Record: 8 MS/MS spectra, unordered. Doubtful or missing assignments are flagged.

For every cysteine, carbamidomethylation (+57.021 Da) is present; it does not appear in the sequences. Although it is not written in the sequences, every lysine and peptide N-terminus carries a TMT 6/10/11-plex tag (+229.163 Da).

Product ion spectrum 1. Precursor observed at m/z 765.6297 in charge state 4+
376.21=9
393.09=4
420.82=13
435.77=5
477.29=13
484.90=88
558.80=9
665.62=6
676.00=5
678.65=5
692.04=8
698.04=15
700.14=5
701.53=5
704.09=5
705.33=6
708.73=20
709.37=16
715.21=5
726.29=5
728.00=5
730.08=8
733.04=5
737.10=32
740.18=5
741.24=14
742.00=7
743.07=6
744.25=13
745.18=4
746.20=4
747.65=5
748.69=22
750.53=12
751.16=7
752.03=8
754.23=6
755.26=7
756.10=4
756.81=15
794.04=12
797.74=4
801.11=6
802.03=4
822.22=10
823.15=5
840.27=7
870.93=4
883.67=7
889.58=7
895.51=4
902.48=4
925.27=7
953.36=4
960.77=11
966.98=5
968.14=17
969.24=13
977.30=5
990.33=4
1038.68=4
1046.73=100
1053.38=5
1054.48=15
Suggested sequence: GPVEEVLYDNAGLYDNLPS[Phospho]PTIFAR
Probability: 0.80
Could also be: GPVEEVLYDNAGLYDNLPSPT[Phospho]IFAR 0.05
Positional isomers that this scan does not fully resolve.
Fragment matches (best match):
376.21=9 y3-NH3
393.09=4 y3
420.82=13 b6 2+
435.77=5 ?
477.29=13 b7 2+
484.90=88 y8 2+
558.80=9 ?
665.62=6 ?
676.00=5 ?
678.65=5 ?
692.04=8 ?
698.04=15 ?
700.14=5 ?
701.53=5 ?
704.09=5 ?
705.33=6 ?
708.73=20 ?
709.37=16 ?
715.21=5 ?
726.29=5 ?
728.00=5 ?
730.08=8 ?
733.04=5 ?
737.10=32 y12 2+ or b12 2+
740.18=5 ?
741.24=14 ?
742.00=7 ?
743.07=6 ?
744.25=13 ?
745.18=4 ?
746.20=4 ?
747.65=5 ?
748.69=22 ?
750.53=12 ?
751.16=7 ?
752.03=8 ?
754.23=6 ?
755.26=7 ?
756.10=4 ?
756.81=15 ?
794.04=12 y13 2+ or b13 2+
797.74=4 ?
801.11=6 ?
802.03=4 ?
822.22=10 ?
823.15=5 ?
840.27=7 ?
870.93=4 ?
883.67=7 ?
889.58=7 ?
895.51=4 ?
902.48=4 ?
925.27=7 ?
953.36=4 ?
960.77=11 ?
966.98=5 ?
968.14=17 ?
969.24=13 ?
977.30=5 ?
990.33=4 ?
1038.68=4 ?
1046.73=100 b17 2+
1053.38=5 ?
1054.48=15 y18 2+

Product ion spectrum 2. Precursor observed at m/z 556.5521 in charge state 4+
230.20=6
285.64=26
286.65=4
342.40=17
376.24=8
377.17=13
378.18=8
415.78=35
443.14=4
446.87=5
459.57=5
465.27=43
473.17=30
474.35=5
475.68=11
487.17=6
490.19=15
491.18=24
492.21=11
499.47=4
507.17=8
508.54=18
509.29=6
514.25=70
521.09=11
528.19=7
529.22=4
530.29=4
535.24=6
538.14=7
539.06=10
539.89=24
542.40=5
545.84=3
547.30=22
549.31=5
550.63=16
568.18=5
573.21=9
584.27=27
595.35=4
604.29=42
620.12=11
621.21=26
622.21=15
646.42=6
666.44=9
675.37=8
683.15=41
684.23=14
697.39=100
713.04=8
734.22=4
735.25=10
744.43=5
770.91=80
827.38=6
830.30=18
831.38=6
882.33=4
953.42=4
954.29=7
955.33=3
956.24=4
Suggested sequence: GSVPLFWEQPGLQVGSHR
Probability: 0.99
Could also be: none found
Modified residues: only the fixed ones
Elemental formula: C99[13C]4H156N27[15N]O27
Calculated mass: 2222.1799 Da
Intensity explained: 57%
Fragment matches:
230.20=6 ?
285.64=26 ?
286.65=4 ?
342.40=17 ?
376.24=8 ?
377.17=13 ?
378.18=8 ?
415.78=35 b6 2+
443.14=4 ?
446.87=5 ?
459.57=5 ?
465.27=43 y12 3+
473.17=30 b3
474.35=5 b3 M+1
475.68=11 y9 2+
487.17=6 ?
490.19=15 ?
491.18=24 ?
492.21=11 ?
499.47=4 ?
507.17=8 ?
508.54=18 ?
509.29=6 ?
514.25=70 y13 3+
521.09=11 ?
528.19=7 ?
529.22=4 ?
530.29=4 ?
535.24=6 ?
538.14=7 y5-NH3
539.06=10 ?
539.89=24 y10 2+
542.40=5 ?
545.84=3 ?
547.30=22 ?
549.31=5 ?
550.63=16 ?
568.18=5 ?
573.21=9 ?
584.27=27 y15 3+
595.35=4 ?
604.29=42 y11 2+
620.12=11 ?
621.21=26 ?
622.21=15 ?
646.42=6 ?
666.44=9 ?
675.37=8 ?
683.15=41 y6
684.23=14 y6 M+1
697.39=100 y12 2+
713.04=8 ?
734.22=4 ?
735.25=10 ?
744.43=5 ?
770.91=80 y13 2+ or b12 2+
827.38=6 y14 2+
830.30=18 b6
831.38=6 b6 M+1
882.33=4 ?
953.42=4 ?
954.29=7 ?
955.33=3 ?
956.24=4 ?

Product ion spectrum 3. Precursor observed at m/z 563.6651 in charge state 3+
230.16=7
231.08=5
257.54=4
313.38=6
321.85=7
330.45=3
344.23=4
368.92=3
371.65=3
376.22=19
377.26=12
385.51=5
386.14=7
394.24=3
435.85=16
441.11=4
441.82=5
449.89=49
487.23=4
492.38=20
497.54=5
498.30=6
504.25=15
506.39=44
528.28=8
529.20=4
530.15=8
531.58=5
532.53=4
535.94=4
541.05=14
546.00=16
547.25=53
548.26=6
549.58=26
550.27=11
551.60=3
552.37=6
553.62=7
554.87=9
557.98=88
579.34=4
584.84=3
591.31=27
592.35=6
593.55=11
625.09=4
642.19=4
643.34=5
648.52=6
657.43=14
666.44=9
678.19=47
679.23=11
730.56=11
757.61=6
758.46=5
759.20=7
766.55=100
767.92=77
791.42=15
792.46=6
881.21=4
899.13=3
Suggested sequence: RQQQQLSSQK
Probability: 0.99
Could also be: none found
Modified residues: only the fixed ones
Elemental formula: C65[13C]8H127N21[15N]2O22
Calculated mass: 1687.9735 Da
Intensity explained: 43%
Fragment matches:
230.16=7 ?
231.08=5 ?
257.54=4 ?
313.38=6 ?
321.85=7 ?
330.45=3 ?
344.23=4 ?
368.92=3 ?
371.65=3 ?
376.22=19 y1
377.26=12 ?
385.51=5 ?
386.14=7 ?
394.24=3 ?
435.85=16 ?
441.11=4 ?
441.82=5 ?
449.89=49 b5 2+
487.23=4 y2-NH3
492.38=20 ?
497.54=5 ?
498.30=6 ?
504.25=15 y2
506.39=44 b6 2+
528.28=8 ?
529.20=4 ?
530.15=8 ?
531.58=5 ?
532.53=4 ?
535.94=4 ?
541.05=14 b7-H2O 2+
546.00=16 ?
547.25=53 ?
548.26=6 ?
549.58=26 b7 2+
550.27=11 ?
551.60=3 ?
552.37=6 ?
553.62=7 ?
554.87=9 ?
557.98=88 parent-H2O 3+
579.34=4 ?
584.84=3 ?
591.31=27 y3
592.35=6 y3 M+1
593.55=11 b8 2+
625.09=4 ?
642.19=4 ?
643.34=5 ?
648.52=6 ?
657.43=14 b9 2+
666.44=9 ?
678.19=47 y4
679.23=11 y4 M+1
730.56=11 ?
757.61=6 ?
758.46=5 ?
759.20=7 ?
766.55=100 ?
767.92=77 ?
791.42=15 y5
792.46=6 y5 M+1
881.21=4 ?
899.13=3 ?

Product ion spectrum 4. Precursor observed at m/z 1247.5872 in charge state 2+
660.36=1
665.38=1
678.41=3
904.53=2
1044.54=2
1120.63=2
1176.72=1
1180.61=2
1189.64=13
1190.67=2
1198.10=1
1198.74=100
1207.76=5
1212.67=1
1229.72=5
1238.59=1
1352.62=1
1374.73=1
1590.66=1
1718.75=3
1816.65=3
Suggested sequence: ITSFPESES[Phospho]YSYETSTK
Probability: 0.85
Could also be: anything else 0.15
Modified residues: phosphorylation on S9
Elemental formula: C102[13C]8H167N20[15N]2O41P
Calculated mass: 2493.1606 Da
Intensity explained: 90%
Fragment matches:
660.36=1 b4-H2O
665.38=1 y4
678.41=3 b4
904.53=2 b6
1044.54=2 y7
1120.63=2 b8
1176.72=1 ?
1180.61=2 ?
1189.64=13 b9-H3PO4 or y8-H2O
1190.67=2 ?
1198.10=1 ?
1198.74=100 parent-H3PO4 2+
1207.76=5 y8
1212.67=1 ?
1229.72=5 ?
1238.59=1 ?
1352.62=1 b10-H3PO4
1374.73=1 ?
1590.66=1 ?
1718.75=3 y13-H3PO4
1816.65=3 y13

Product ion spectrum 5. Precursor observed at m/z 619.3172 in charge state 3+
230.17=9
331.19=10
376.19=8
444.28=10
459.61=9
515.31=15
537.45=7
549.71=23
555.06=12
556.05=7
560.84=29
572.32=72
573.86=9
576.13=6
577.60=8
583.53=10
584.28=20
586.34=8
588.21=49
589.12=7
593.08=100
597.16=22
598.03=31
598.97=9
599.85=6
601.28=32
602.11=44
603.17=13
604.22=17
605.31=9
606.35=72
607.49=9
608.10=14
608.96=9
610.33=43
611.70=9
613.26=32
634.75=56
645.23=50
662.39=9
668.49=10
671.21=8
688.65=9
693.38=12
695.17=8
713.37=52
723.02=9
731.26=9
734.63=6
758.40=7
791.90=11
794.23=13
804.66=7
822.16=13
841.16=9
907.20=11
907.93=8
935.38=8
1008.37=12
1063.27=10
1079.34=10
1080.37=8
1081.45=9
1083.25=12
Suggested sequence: DPASLPQCLGPGCVR
Probability: 0.90
Could also be: none found
Modified residues: only the fixed ones
Elemental formula: C75[13C]4H131N22[15N]O24S2
Calculated mass: 1854.9283 Da
Intensity explained: 37%
Fragment matches:
230.17=9 ?
331.19=10 ?
376.19=8 ?
444.28=10 ?
459.61=9 y8 2+
515.31=15 ?
537.45=7 ?
549.71=23 b8 2+
555.06=12 ?
556.05=7 ?
560.84=29 ?
572.32=72 y10 2+
573.86=9 ?
576.13=6 ?
577.60=8 ?
583.53=10 ?
584.28=20 ?
586.34=8 ?
588.21=49 y5
589.12=7 y5 M+1
593.08=100 ?
597.16=22 ?
598.03=31 ?
598.97=9 ?
599.85=6 ?
601.28=32 ?
602.11=44 ?
603.17=13 ?
604.22=17 ?
605.31=9 ?
606.35=72 b9 2+
607.49=9 ?
608.10=14 ?
608.96=9 ?
610.33=43 ?
611.70=9 ?
613.26=32 parent-H2O 3+
634.75=56 b10 2+
645.23=50 y6
662.39=9 ?
668.49=10 ?
671.21=8 ?
688.65=9 ?
693.38=12 ?
695.17=8 ?
713.37=52 b5
723.02=9 ?
731.26=9 ?
734.63=6 ?
758.40=7 y7
791.90=11 b13 2+
794.23=13 ?
804.66=7 ?
822.16=13 ?
841.16=9 ?
907.20=11 ?
907.93=8 ?
935.38=8 ?
1008.37=12 ?
1063.27=10 ?
1079.34=10 ?
1080.37=8 ?
1081.45=9 ?
1083.25=12 ?

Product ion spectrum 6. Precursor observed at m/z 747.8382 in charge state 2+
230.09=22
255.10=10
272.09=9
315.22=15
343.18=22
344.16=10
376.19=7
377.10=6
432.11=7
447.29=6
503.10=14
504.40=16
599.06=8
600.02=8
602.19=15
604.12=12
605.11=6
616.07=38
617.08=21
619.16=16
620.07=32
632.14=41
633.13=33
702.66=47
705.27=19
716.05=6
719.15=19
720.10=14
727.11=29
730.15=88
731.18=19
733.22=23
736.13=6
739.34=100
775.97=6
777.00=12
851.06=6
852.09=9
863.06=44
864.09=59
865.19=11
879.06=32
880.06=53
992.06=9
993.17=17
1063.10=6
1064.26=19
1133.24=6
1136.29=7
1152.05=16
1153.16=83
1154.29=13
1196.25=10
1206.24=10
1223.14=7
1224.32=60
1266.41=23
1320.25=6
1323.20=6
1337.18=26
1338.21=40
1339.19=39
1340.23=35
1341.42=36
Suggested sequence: LCESCPSCPR
Probability: 0.99
Could also be: none found
Modified residues: only the fixed ones
Elemental formula: C56[13C]4H100N17[15N]O20S3
Calculated mass: 1493.6628 Da
Intensity explained: 22%
Fragment matches:
230.09=22 ?
255.10=10 y2-NH3
272.09=9 y2
315.22=15 a1
343.18=22 b1
344.16=10 ?
376.19=7 ?
377.10=6 ?
432.11=7 y3
447.29=6 ?
503.10=14 b2
504.40=16 ?
599.06=8 y5-NH3
600.02=8 ?
602.19=15 ?
604.12=12 a3
605.11=6 ?
616.07=38 y5
617.08=21 ?
619.16=16 ?
620.07=32 ?
632.14=41 b3
633.13=33 ?
702.66=47 ?
705.27=19 ?
716.05=6 ?
719.15=19 b4
720.10=14 ?
727.11=29 ?
730.15=88 ?
731.18=19 ?
733.22=23 ?
736.13=6 ?
739.34=100 ?
775.97=6 y6
777.00=12 ?
851.06=6 ?
852.09=9 ?
863.06=44 y7
864.09=59 ?
865.19=11 ?
879.06=32 b5
880.06=53 ?
992.06=9 y8
993.17=17 ?
1063.10=6 b7
1064.26=19 ?
1133.24=6 ?
1136.29=7 ?
1152.05=16 y9
1153.16=83 ?
1154.29=13 ?
1196.25=10 ?
1206.24=10 ?
1223.14=7 b8
1224.32=60 ?
1266.41=23 ?
1320.25=6 b9
1323.20=6 ?
1337.18=26 ?
1338.21=40 ?
1339.19=39 ?
1340.23=35 ?
1341.42=36 ?

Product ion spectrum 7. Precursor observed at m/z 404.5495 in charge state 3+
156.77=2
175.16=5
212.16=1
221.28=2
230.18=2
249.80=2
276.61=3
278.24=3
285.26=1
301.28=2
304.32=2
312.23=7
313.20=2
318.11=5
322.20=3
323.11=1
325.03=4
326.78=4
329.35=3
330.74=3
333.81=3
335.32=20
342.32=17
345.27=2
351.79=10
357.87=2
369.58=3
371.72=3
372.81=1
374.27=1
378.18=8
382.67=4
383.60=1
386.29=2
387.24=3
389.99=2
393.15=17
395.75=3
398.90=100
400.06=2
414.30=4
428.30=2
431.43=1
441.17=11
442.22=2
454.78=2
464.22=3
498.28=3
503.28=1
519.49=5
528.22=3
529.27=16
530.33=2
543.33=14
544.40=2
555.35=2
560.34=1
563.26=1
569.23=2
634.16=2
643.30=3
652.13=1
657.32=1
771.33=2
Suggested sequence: VVDNGGHER
Probability: 0.99
Could also be: none found
Modified residues: only the fixed ones
Elemental formula: C47[13C]4H83N16[15N]O17
Calculated mass: 1210.6257 Da
Intensity explained: 55%
Fragment matches:
156.77=2 ?
175.16=5 y1
212.16=1 ?
221.28=2 ?
230.18=2 ?
249.80=2 y4 2+
276.61=3 ?
278.24=3 y5 2+
285.26=1 ?
301.28=2 ?
304.32=2 y2
312.23=7 ?
313.20=2 ?
318.11=5 ?
322.20=3 ?
323.11=1 ?
325.03=4 ?
326.78=4 ?
329.35=3 ?
330.74=3 ?
333.81=3 ?
335.32=20 y6 2+
342.32=17 ?
345.27=2 ?
351.79=10 ?
357.87=2 ?
369.58=3 ?
371.72=3 ?
372.81=1 ?
374.27=1 ?
378.18=8 ?
382.67=4 ?
383.60=1 ?
386.29=2 b6 2+
387.24=3 ?
389.99=2 ?
393.15=17 y7 2+
395.75=3 ?
398.90=100 parent-H2O 3+
400.06=2 ?
414.30=4 ?
428.30=2 ?
431.43=1 ?
441.17=11 y3
442.22=2 ?
454.78=2 ?
464.22=3 ?
498.28=3 y4
503.28=1 ?
519.49=5 b8 2+
528.22=3 ?
529.27=16 ?
530.33=2 ?
543.33=14 b3
544.40=2 b3 M+1
555.35=2 y5
560.34=1 ?
563.26=1 ?
569.23=2 ?
634.16=2 ?
643.30=3 ?
652.13=1 ?
657.32=1 ?
771.33=2 ?

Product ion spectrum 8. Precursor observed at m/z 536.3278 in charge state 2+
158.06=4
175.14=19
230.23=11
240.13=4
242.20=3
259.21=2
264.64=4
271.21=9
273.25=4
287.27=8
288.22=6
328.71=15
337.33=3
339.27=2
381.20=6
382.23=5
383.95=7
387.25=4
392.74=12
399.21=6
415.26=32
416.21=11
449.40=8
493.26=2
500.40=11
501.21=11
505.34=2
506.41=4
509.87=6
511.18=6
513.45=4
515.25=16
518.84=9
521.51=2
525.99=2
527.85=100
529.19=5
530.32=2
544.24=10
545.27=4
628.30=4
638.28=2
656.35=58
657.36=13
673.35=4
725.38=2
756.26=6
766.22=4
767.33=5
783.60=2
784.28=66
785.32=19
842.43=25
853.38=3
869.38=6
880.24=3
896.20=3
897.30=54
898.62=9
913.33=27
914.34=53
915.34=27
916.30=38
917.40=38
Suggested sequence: GQLQQLR
Probability: 0.99
Could also be: none found
Modified residues: only the fixed ones
Elemental formula: C43[13C]4H83N14[15N]O13
Calculated mass: 1070.6399 Da
Intensity explained: 35%
Fragment matches:
158.06=4 y1-NH3
175.14=19 y1
230.23=11 ?
240.13=4 ?
242.20=3 ?
259.21=2 a1
264.64=4 ?
271.21=9 y2-NH3
273.25=4 ?
287.27=8 b1
288.22=6 ?
328.71=15 ?
337.33=3 ?
339.27=2 ?
381.20=6 ?
382.23=5 ?
383.95=7 ?
387.25=4 a2
392.74=12 ?
399.21=6 y3-NH3
415.26=32 b2
416.21=11 ?
449.40=8 ?
493.26=2 ?
500.40=11 a3
501.21=11 ?
505.34=2 ?
506.41=4 ?
509.87=6 ?
511.18=6 b3-NH3
513.45=4 ?
515.25=16 ?
518.84=9 ?
521.51=2 ?
525.99=2 ?
527.85=100 ?
529.19=5 ?
530.32=2 ?
544.24=10 y4
545.27=4 y4 M+1
628.30=4 a4
638.28=2 b4-H2O
656.35=58 b4
657.36=13 ?
673.35=4 ?
725.38=2 ?
756.26=6 ?
766.22=4 ?
767.33=5 ?
783.60=2 ?
784.28=66 b5
785.32=19 ?
842.43=25 ?
853.38=3 ?
869.38=6 ?
880.24=3 ?
896.20=3 ?
897.30=54 b6
898.62=9 ?
913.33=27 ?
914.34=53 ?
915.34=27 ?
916.30=38 ?
917.40=38 ?

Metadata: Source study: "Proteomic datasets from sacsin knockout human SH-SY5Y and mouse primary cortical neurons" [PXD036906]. Sample from Mus musculus. The protease here was trypsin. Fragmentation: CID. Low-resolution MS/MS; allow 0.5 m/z on fragment masses.